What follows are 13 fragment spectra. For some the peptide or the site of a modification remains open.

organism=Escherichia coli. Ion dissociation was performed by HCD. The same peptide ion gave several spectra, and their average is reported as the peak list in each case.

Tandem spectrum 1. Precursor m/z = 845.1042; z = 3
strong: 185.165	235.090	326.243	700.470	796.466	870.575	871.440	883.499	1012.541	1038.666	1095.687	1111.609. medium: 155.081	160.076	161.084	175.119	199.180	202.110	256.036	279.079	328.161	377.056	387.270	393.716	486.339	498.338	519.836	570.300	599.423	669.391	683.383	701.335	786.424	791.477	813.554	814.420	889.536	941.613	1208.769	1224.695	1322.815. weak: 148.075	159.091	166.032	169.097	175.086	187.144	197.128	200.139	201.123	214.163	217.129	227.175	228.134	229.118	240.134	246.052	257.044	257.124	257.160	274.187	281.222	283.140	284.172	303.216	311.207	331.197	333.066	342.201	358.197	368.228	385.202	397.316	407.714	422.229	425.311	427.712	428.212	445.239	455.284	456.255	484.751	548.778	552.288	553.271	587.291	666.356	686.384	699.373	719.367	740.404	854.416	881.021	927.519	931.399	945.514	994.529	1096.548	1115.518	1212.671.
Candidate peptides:
- Y[Phospho]GVIY[Phospho]AGAQKNIGPAGLTIVIVR: 80%
- GY[Phospho]VIY[Phospho]AGAQKNIGPAGLTIVIVR: 20%
Interpreted peaks for the leading candidate: 175.119 is y(1), 257.124 is int GAQ, 257.160 is y(2)-NH3, 274.187 is y(2), 283.140 is int GPAG, 326.243 is int IVI, 328.161 is int AGAQ, 387.270 is y(3), 425.311 is int IVIV, 486.339 is y(4), 519.836 is y(10) 2+, 599.423 is y(5), 700.470 is y(6), 813.554 is y(7), 870.575 is y(8), 881.021 is y(18)-NH3 2+, 889.536 is y(18) 2+, 941.613 is y(9), 1038.666 is y(10), 1095.687 is y(11), 1208.769 is y(12), 1322.815 is y(13)

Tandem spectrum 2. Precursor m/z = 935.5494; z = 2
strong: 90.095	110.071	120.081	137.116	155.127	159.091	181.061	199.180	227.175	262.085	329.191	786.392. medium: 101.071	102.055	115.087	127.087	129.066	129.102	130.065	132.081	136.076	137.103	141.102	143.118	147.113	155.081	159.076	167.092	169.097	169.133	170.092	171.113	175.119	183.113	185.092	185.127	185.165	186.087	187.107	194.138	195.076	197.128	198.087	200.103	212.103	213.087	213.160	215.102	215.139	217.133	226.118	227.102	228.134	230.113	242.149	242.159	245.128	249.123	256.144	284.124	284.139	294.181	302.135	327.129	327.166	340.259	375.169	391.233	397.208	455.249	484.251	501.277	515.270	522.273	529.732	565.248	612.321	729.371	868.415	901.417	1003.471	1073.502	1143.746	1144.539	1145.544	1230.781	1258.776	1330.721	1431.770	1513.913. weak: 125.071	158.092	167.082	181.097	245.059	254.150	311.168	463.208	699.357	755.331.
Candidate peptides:
- LLLVTPR[Label:13C(6)15N(4)]PGTISPWSSK[Label:13C(6)15N(2)]: 99%
Calculated monoisotopic mass: 1869.0843 Da
Intensity explained: 27%
Bond coverage: 10 of 16
Taxon: Escherichia coli
Interpreted peaks: 137.116 is y(1)-H2O, 155.127 is y(1), 159.091 is imm(W), 199.180 is a(2), 227.175 is b(2), 242.159 is y(2), 329.191 is y(3), 340.259 is b(3), 484.251 is int ISPW, 515.270 is y(4), 612.321 is y(5), 699.357 is y(6), 1230.781 is a(12), 1258.776 is b(12), 1330.721 is y(12), 1431.770 is y(13)

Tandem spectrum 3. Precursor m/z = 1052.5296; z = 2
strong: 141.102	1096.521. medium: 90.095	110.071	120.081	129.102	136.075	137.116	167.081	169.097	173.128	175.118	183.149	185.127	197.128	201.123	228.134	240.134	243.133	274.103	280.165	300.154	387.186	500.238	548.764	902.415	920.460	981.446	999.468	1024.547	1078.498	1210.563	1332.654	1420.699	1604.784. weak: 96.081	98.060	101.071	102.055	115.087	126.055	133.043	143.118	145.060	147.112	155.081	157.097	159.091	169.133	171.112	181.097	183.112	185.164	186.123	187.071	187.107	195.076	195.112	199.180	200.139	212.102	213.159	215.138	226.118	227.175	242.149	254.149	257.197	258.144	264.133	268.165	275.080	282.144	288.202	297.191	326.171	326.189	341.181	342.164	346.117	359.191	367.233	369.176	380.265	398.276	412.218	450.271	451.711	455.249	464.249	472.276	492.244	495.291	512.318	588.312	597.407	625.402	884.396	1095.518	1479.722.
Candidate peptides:
- LSGELPSPLNPPPGC[Carbamidomethyl]AFNAR[Label:13C(6)15N(4)]: 99%
Calculated monoisotopic mass: 2103.0447 Da
Intensity explained: 38%
Bond coverage: 11 of 19
Taxon: Escherichia coli
Interpreted peaks: 102.055 is imm(E), 120.081 is imm(F), 133.043 is imm(C(cam)), 173.128 is a(2), 183.112 is b(2)-H2O, 185.127 is y(1), 201.123 is b(2), 240.134 is b(3)-H2O, 258.144 is b(3), 264.133 is int PSP-H2O, 274.103 is int SGE, 282.144 is int PSP, 300.154 is int GEL, 359.191 is a(4), 369.176 is b(4)-H2O, 387.186 is b(4), 412.218 is int SPLN, 548.764 is y(10) 2+, 588.312 is y(5), 902.415 is y(8), 999.468 is y(9), 1096.521 is y(10), 1210.563 is y(11), 1420.699 is y(13), 1604.784 is y(15)

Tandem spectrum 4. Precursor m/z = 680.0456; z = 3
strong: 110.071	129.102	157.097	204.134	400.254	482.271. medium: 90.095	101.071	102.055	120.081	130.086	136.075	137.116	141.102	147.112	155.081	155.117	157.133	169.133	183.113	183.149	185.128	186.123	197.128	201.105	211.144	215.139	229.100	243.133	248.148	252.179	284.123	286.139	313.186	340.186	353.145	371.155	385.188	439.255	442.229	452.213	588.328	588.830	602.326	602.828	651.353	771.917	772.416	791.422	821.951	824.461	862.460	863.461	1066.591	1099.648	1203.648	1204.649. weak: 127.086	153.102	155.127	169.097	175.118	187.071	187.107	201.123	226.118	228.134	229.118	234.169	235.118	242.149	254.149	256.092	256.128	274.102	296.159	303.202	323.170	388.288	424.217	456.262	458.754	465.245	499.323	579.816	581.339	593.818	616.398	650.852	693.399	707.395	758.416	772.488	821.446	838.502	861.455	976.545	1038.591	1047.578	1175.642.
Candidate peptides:
- GVELAPGESVPMVGVVEK[Label:13C(6)15N(2)]PK[Label:13C(6)15N(2)]: 90%
Calculated monoisotopic mass: 2037.1151 Da
Intensity explained: 20%
Bond coverage: 8 of 19
Taxon: Escherichia coli
Interpreted peaks: 102.055 is imm(E), 129.102 is a(2), 137.116 is y(1)-H2O, 155.127 is y(1), 157.097 is b(2), 234.169 is y(2)-H2O, 252.179 is y(2), 286.139 is b(3), 388.288 is y(3), 499.323 is y(4)-H2O, 616.398 is y(5), 772.488 is y(7), 1099.648 is y(10)

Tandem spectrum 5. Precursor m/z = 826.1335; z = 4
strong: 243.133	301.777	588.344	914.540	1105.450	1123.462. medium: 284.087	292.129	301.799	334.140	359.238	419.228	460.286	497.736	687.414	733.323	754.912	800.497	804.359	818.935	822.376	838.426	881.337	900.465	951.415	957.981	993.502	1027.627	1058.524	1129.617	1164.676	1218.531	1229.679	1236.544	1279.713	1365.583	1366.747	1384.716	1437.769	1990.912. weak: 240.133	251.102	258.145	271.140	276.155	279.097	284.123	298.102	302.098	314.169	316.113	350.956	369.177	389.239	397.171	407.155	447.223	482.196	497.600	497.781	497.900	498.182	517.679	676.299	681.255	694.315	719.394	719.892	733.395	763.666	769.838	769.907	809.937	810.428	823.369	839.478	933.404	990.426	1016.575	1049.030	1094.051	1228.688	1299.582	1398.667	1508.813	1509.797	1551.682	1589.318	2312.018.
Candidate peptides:
- LAEH[Phospho]NGAEGDLEADYQAASDHLNLVQTALR: 98%
Calculated monoisotopic mass: 3300.5048 Da
Intensity explained: 35%
Bond coverage: 17 of 29
Taxon: Escherichia coli
Interpreted peaks: 271.140 is int QAA, 284.087 is int EGD-H2O, 298.102 is int EAD-H2O, 302.098 is int EGD, 314.169 is b(3), 316.113 is int EAD, 359.238 is y(3), 407.155 is int DYQ, 460.286 is y(4), 588.344 is y(5), 687.414 is y(6), 719.394 is y(13) 2+, 719.892 is y(13) 2+ iso1, 754.912 is y(14) 2+, 800.497 is y(7), 809.937 is y(15)-H2O 2+, 810.428 is y(15)-NH3 2+, 818.935 is y(15) 2+, 900.465 is y(16) 2+, 914.540 is y(8), 957.981 is y(17) 2+, 993.502 is y(18) 2+, 1027.627 is y(9), 1049.030 is y(19)-H2O 2+, 1164.676 is y(10), 1279.713 is y(11), 1366.747 is y(12), 1437.769 is y(13), 1508.813 is y(14), 1509.797 is y(14) iso1

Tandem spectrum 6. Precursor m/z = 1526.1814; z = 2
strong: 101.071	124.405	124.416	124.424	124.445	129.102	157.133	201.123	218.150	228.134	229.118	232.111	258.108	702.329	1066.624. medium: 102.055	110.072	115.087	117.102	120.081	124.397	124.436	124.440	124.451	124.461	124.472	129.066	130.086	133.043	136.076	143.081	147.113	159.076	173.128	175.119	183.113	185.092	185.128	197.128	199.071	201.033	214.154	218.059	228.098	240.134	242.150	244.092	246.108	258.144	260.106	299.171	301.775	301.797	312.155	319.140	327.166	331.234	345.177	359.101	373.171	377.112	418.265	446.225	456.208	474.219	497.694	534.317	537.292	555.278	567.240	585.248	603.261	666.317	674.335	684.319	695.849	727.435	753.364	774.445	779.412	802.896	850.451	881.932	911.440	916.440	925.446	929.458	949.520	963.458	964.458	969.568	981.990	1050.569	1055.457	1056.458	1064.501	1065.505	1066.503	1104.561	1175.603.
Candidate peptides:
- VETTDGVVQLS[Phospho]GT[Phospho]VDSQAQSDRAESIAK: 80%
Interpreted peaks: 101.071 is imm(Q), 102.055 is imm(E), 129.102 is y(1)-H2O, 130.086 is y(1)-NH3, 147.113 is y(1), 201.123 is a(2), 218.150 is y(2), 229.118 is b(2), 312.155 is b(3)-H2O, 331.234 is y(3), 373.171 is int TDGV, 418.265 is y(4), 585.248 is b(6)-H2O, 603.261 is b(6), 674.335 is a(7), 684.319 is b(7)-H2O, 702.329 is b(7), 753.364 is y(14) 2+, 774.445 is y(7), 802.896 is y(15) 2+, 911.440 is b(9)-H2O, 929.458 is b(9), 1104.561 is y(10), 1175.603 is y(11)

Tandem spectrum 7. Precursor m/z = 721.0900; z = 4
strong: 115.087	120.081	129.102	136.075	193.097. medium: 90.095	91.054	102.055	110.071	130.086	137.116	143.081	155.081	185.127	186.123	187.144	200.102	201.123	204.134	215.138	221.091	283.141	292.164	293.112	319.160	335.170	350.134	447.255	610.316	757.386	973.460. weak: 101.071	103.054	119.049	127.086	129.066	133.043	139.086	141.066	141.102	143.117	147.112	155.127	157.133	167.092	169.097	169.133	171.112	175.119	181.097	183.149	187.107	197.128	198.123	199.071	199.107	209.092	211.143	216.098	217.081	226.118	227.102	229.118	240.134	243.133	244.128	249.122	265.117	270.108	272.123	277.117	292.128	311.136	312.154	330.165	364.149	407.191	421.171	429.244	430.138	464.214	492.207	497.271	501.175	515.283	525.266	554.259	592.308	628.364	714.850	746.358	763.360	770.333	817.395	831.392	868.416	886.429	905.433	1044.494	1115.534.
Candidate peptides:
- AAGYELGKDIT[Carbamidomethyl]LAMDC[Carbamidomethyl]AASEFYKDGK: 99%
Calculated monoisotopic mass: 2880.3310 Da
Intensity explained: 55%
Bond coverage: 14 of 25
Taxon: Escherichia coli
Interpreted peaks: 102.055 is imm(E), 115.087 is a(2), 120.081 is imm(F), 129.102 is y(1)-H2O, 130.086 is y(1)-NH3, 133.043 is imm(C(cam)), 136.075 is imm(Y), 143.081 is b(2), 147.112 is y(1), 186.123 is y(2)-H2O, 187.107 is y(2)-NH3, 200.102 is b(3), 204.134 is y(2), 292.128 is int AGY, 319.160 is y(3), 350.134 is int GYE, 364.149 is int SEF, 407.191 is int YKD, 421.171 is int AGYE, 429.244 is y(4)-H2O, 447.255 is y(4), 464.214 is a(5), 492.207 is b(5), 515.283 is int KDIT[Carbamidomethyl], 554.259 is int FYKD, 592.308 is y(5)-H2O, 610.316 is y(5), 757.386 is y(6), 868.416 is y(7)-H2O, 886.429 is y(7), 905.433 is b(9), 973.460 is y(8), 1044.494 is y(9), 1115.534 is y(10)

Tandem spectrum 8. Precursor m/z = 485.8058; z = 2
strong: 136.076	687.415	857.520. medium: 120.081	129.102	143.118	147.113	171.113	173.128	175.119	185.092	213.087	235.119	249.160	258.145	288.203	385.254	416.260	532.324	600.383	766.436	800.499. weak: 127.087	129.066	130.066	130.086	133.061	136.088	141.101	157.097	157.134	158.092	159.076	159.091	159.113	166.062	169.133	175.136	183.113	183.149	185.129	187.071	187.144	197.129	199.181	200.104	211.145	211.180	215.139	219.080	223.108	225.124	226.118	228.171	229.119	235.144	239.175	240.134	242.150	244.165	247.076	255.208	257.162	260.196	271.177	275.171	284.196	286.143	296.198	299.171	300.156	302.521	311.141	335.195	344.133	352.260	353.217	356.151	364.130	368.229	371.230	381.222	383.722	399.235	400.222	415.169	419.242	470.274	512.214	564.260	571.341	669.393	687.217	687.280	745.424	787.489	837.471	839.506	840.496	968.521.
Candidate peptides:
- LGISLAQLR: 99%
Calculated monoisotopic mass: 969.5971 Da
Intensity explained: 44%
Bond coverage: 7 of 8
Taxon: Escherichia coli
Interpreted peaks: 143.118 is a(2), 157.134 is int LA-CO, 158.092 is y(1)-NH3, 171.113 is b(2), 175.119 is y(1), 185.129 is int LA, 200.104 is int AQ, 240.134 is int GIS-H2O, 242.150 is int QL, 258.145 is int GIS, 271.177 is y(2)-NH3, 284.196 is b(3), 288.203 is y(2), 353.217 is b(4)-H2O, 371.230 is b(4), 399.235 is y(3)-NH3, 400.222 is int SLAQ, 416.260 is y(3), 470.274 is y(4)-NH3, 600.383 is y(5), 687.415 is y(6), 800.499 is y(7), 839.506 is y(8)-H2O, 840.496 is y(8)-NH3, 857.520 is y(8)

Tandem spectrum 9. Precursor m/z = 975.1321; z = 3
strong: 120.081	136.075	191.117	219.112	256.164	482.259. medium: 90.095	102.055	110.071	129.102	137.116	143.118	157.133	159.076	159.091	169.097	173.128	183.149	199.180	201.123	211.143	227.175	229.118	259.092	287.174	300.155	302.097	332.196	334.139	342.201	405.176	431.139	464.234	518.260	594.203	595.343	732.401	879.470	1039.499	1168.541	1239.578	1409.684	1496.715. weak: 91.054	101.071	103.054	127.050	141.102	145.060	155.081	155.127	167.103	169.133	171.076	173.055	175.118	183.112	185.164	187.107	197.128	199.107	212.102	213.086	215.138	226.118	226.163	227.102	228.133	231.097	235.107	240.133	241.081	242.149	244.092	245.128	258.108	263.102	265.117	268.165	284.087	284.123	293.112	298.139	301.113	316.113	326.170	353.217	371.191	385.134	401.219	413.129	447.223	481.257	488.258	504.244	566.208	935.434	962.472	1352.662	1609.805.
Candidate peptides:
- FAIIDAVN[Deamidated]GEEYLSGLAEC[Carbamidomethyl]FHLPEAR[Deamidated]: 60%
Interpreted peaks: 102.055 is imm(E), 110.071 is imm(H), 120.081 is imm(F), 136.075 is imm(Y), 159.076 is y(1)-NH3, 191.117 is a(2), 219.112 is b(2), 242.149 is int GLA, 284.087 is int N[Deamidated]GE-H2O, 298.139 is int PEA, 300.155 is int IDA, 302.097 is int N[Deamidated]GE, 316.113 is int GEE, 332.196 is b(3), 342.201 is int IID, 371.191 is int GLAE, 431.139 is int N[Deamidated]GEE

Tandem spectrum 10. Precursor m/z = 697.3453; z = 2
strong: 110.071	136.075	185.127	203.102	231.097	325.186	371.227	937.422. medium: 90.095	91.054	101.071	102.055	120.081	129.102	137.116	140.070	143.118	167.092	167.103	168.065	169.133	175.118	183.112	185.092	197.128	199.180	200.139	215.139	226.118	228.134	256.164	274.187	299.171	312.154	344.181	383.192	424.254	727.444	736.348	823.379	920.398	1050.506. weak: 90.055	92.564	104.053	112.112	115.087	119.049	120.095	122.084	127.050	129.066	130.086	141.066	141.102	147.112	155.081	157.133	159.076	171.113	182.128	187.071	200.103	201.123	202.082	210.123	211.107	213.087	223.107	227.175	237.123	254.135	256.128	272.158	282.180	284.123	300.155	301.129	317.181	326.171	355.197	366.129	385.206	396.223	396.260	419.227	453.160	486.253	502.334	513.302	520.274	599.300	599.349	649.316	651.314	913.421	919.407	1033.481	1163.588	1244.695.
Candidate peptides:
- TELLNSSYDVSR[Label:13C(6)15N(4)]: 99%
Calculated monoisotopic mass: 1392.6760 Da
Intensity explained: 37%
Bond coverage: 10 of 11
Taxon: Escherichia coli
Interpreted peaks: 102.055 is imm(E), 136.075 is imm(Y), 185.127 is y(1), 203.102 is a(2), 213.087 is b(2)-H2O, 231.097 is b(2), 272.158 is y(2), 326.171 is b(3)-H2O, 344.181 is b(3), 366.129 is int SYD, 371.227 is y(3), 453.160 is int SSYD, 486.253 is y(4), 649.316 is y(5), 736.348 is y(6), 823.379 is y(7), 919.407 is y(8)-H2O, 920.398 is y(8)-NH3, 937.422 is y(8), 1033.481 is y(9)-NH3, 1050.506 is y(9), 1163.588 is y(10)

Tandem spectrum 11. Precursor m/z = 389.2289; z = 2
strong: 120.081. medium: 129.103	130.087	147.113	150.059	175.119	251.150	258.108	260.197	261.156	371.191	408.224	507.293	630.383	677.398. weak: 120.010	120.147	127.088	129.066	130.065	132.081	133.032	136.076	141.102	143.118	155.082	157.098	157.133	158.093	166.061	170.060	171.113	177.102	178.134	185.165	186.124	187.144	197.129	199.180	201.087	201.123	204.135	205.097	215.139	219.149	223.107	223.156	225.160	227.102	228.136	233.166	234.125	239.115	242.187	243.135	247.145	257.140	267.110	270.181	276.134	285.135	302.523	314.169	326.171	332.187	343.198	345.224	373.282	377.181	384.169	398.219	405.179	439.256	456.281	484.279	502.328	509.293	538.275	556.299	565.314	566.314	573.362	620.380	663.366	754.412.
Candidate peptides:
- FGAEILK: 99%
Calculated monoisotopic mass: 776.4432 Da
Intensity explained: 50%
Bond coverage: 6 of 6
Taxon: Escherichia coli
Interpreted peaks: 120.081 is imm(F), 129.103 is y(1)-H2O, 130.087 is y(1)-NH3, 147.113 is y(1), 177.102 is a(2), 205.097 is b(2), 242.187 is y(2)-H2O, 258.108 is int GAE, 260.197 is y(2), 276.134 is b(3), 314.169 is int AEI, 371.191 is int GAEI, 373.282 is y(3), 377.181 is a(4), 405.179 is b(4), 502.328 is y(4), 573.362 is y(5), 630.383 is y(6)

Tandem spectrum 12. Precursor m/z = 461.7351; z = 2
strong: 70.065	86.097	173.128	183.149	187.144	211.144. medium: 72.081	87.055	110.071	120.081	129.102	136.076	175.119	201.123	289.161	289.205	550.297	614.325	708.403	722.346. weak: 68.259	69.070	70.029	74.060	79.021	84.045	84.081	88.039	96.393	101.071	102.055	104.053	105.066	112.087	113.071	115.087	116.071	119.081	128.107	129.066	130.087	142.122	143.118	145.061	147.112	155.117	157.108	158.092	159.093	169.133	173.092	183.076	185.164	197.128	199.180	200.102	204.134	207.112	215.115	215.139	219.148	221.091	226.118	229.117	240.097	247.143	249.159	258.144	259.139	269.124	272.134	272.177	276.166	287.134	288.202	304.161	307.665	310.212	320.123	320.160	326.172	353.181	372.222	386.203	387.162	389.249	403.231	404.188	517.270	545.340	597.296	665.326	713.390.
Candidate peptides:
- SIGDFVER: 99%
Calculated monoisotopic mass: 921.4556 Da
Intensity explained: 43%
Bond coverage: 6 of 7
Taxon: Escherichia coli
Interpreted peaks: 72.081 is imm(V), 84.045 is imm(E-H2O), 86.097 is imm(L/I), 88.039 is imm(D), 102.055 is imm(E), 112.087 is imm(R-NH3), 120.081 is imm(F), 157.108 is y(1)-H2O, 158.092 is y(1)-NH3, 159.093 is y(1)-NH3 iso1, 173.128 is a(2), 175.119 is y(1), 201.123 is b(2), 258.144 is b(3), 287.134 is y(2)-NH3, 304.161 is y(2), 320.123 is int GDF, 386.203 is y(3)-NH3, 403.231 is y(3), 550.297 is y(4), 665.326 is y(5), 722.346 is y(6)

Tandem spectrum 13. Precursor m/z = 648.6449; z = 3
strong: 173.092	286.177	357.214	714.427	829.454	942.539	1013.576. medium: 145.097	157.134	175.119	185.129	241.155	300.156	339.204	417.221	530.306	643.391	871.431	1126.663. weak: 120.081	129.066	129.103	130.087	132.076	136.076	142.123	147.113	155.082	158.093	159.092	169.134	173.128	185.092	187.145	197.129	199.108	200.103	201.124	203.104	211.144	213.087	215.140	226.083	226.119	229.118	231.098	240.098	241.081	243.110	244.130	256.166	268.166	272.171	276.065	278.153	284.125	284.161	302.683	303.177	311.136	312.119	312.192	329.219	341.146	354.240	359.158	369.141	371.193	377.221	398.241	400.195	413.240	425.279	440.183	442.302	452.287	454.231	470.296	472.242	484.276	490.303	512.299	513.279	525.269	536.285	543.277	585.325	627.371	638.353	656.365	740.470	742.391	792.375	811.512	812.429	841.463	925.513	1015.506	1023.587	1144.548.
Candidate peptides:
- ITEQEAQEM[Carbamyl]VDHLVMK: 90%
Calculated monoisotopic mass: 1942.9128 Da
Intensity explained: 8%
Bond coverage: 11 of 15
Taxon: Escherichia coli
Interpreted peaks: 129.103 is y(1)-H2O, 130.087 is y(1)-NH3, 147.113 is y(1), 187.145 is a(2), 197.129 is b(2)-H2O, 215.140 is b(2), 278.153 is y(2), 377.221 is y(3), 454.231 is b(4)-H2O, 472.242 is b(4), 490.303 is y(4), 627.371 is y(5), 742.391 is y(6), 792.375 is y(13)-NH3 2+, 841.463 is y(7), 1015.506 is y(8), 1144.548 is y(9)